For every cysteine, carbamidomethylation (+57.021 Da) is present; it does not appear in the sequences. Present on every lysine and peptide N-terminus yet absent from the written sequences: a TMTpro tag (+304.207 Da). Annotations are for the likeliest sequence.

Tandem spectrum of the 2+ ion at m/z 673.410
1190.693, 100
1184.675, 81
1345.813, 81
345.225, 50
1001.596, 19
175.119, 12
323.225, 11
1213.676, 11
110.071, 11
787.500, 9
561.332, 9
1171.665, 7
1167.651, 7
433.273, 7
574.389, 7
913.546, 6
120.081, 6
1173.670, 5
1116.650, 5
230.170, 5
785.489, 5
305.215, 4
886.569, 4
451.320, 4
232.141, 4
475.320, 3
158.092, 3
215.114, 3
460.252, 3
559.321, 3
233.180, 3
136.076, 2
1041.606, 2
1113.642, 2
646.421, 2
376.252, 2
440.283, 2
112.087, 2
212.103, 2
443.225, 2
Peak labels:
ion	m/z
y1+	175.119
y2+	232.141
y3+	345.225
y4+	460.252
y5+	559.321
y7+	785.489
y8+	913.546
b1+	433.273
b2+	561.332
b4+	787.500
b5+	886.569
b6+	1001.596
y1-NH3+	158.092
y2-NH3+	215.114
y4-NH3+	443.225
a3+	646.421
precursor+	1345.813
imm(R-NH3)	112.087
intact tag	305.215
Candidate: QQLLVDIGR (near certain, 99%)
Molecular formula: C53[13C]7H105N15[15N]2O17 | Calculated monoisotopic mass: 1344.8050 Da | Bond coverage: 7 of 8 | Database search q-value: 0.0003 | Protein: Gasdermin domain containing 1 (Predicted), isoform CRA_a (Gsdmd, A6HS22) | Protein positions: 312-320 | Taxon: Rattus norvegicus | Order not shown by the fragments: none

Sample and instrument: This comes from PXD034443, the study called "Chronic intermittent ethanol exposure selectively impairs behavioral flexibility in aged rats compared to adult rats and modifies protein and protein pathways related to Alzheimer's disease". In terms of species, the sample is from Rattus norvegicus. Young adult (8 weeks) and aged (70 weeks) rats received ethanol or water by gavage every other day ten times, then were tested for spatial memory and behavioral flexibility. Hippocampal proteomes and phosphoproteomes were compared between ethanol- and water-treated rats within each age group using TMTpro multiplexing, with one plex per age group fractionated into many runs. Sample conditions: material: hippocampus; time: young adult (8 weeks old at start); tmt mix: ethanol gavage and water gavage rats; fraction: 5. enzyme=trypsin. The experiment used Q Exactive HF as its mass spectrometer.